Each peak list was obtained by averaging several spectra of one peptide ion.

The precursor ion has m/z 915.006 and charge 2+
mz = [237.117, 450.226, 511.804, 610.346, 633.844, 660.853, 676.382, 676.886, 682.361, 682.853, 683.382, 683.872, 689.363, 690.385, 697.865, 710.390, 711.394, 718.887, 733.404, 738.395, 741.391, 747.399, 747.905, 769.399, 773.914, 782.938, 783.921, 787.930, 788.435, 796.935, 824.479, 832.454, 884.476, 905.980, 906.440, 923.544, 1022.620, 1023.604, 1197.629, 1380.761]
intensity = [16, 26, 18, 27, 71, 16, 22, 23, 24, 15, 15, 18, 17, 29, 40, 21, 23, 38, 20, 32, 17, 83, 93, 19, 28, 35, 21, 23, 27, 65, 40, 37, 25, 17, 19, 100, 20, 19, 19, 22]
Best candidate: KPVDAVTLVVEDIGGVAF
ID confidence: 0.99
Chemical formula: C84H137N19O26
Backbone bonds with an ion: 11 of 17
Assignments:
  237.117 y2 +AF
  450.226 y5 +GGV
  906.440 y9
  610.346 b6
  711.394 b7 +T
  824.479 b8 +L
  923.544 b9 +V
  1022.620 b10 +V
  511.804 b10++
  633.844 b12++ +ED
  690.385 b13++ +I
  718.887 b14++ +G
  747.399 b15++ +G
  796.935 b16++ +V
  832.454 b17++ +A
  710.390 b14-NH3++
  738.395 b15-H2O++
  787.930 b16-H2O++
  788.435 b16-NH3++
  905.980 parent-H2O++
  747.905 b15++ 13C

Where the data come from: The sample was prepared from Zea mays. Ion dissociation was performed by CID.